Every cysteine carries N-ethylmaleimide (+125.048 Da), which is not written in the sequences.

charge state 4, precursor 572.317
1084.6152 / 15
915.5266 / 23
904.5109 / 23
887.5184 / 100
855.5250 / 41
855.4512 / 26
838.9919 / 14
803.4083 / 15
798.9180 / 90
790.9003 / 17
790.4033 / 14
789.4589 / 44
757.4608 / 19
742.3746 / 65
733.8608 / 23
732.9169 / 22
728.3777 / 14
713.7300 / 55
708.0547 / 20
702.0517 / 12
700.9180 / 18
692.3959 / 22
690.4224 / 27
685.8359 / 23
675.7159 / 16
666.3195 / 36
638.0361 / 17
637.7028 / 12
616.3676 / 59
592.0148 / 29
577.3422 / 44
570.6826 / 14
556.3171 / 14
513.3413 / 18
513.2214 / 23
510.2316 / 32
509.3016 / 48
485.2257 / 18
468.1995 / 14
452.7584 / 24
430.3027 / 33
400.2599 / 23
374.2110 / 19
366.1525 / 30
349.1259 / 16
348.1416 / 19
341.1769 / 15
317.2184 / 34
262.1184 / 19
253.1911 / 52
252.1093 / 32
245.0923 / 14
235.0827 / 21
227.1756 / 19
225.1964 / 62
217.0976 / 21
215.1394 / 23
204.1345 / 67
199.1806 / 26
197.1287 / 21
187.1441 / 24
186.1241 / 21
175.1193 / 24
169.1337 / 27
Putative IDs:
* FNNHPVLNDRYLLLM(ox)LLGK (prob. 0.99)
Modified residues: oxidation on M15
Calculated mass: 2285.2354 Da
Backbone bonds with an ion: 14 of 18
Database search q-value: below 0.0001
Order not fixed by the main ion series: N8-Y11, G18-K19
Fragment matches: 169.1337: int. PV-CO; 186.1241: y2-H2O; 197.1287: int. PV; 199.1806: int. LL-CO; 204.1345: y2; 227.1756: int. LL; 245.0923: b2-NH3; 252.1093: int. NH; 262.1184: b2; 317.2184: y3; 366.1525: int. NNH; 374.2110: int. LLM(ox); 430.3027: y4; 485.2257: a4; 513.2214: b4; 513.3413: y5-CH4SO; 556.3171: precursor-CH4SO 4+; 577.3422: y5; 592.0148: y15 3+; 637.7028: y16 3+; 638.0361: y16 3+ isotope; 675.7159: y17 3+; 685.8359: b11 2+; 690.4224: y6; 700.9180: y12-CH4SO 2+; 713.7300: y18 3+; 732.9169: y12 2+; 733.8608: b12-NH3 2+; 742.3746: b12 2+; 757.4608: y13-CH4SO 2+; 789.4589: y13 2+; 790.4033: b13-NH3 2+; 790.9003: b13-NH3 2+ isotope; 798.9180: b13 2+; 838.9919: y14 2+; 855.5250: y15-CH4SO 2+; 887.5184: y15 2+

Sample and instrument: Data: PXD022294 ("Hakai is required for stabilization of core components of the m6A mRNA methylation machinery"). The origin of the sample is Drosophila melanogaster. The peptides result from digestion with trypsin. Peptides were fragmented with HCD and the spectra were recorded on Q Exactive Plus.